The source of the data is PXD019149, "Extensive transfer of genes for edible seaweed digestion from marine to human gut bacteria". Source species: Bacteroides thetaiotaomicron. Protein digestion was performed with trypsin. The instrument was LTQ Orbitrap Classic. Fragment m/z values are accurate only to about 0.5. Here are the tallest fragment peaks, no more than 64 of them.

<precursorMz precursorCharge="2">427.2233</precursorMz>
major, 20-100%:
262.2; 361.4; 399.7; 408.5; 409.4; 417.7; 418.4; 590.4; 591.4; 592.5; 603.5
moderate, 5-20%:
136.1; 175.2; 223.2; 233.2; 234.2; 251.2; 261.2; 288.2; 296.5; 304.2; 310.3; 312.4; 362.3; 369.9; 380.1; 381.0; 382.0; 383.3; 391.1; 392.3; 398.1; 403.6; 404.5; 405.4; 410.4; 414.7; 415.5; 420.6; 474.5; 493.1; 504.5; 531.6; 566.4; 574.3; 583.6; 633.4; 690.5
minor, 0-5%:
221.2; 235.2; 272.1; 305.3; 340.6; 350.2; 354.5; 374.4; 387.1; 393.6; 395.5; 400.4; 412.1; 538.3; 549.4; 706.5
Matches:
- YSELVSR, secure, 99%
Modified residues: none
Chemical formula: C37H60N10O13
Calculated monoisotopic mass: 852.4341 Da
Explained intensity: 22%
Protein: 6-phosphogluconolactonase (pgl, A0A174QE18)
Position in protein: 115-121
Assigned peaks:
prec-H2O²⁺ 418.4
y5 603.5
y3 361.4
y2 262.2
y4 474.5
b2 251.2
b2-H2O 233.2
y6 690.5
a2 223.2
y1 175.2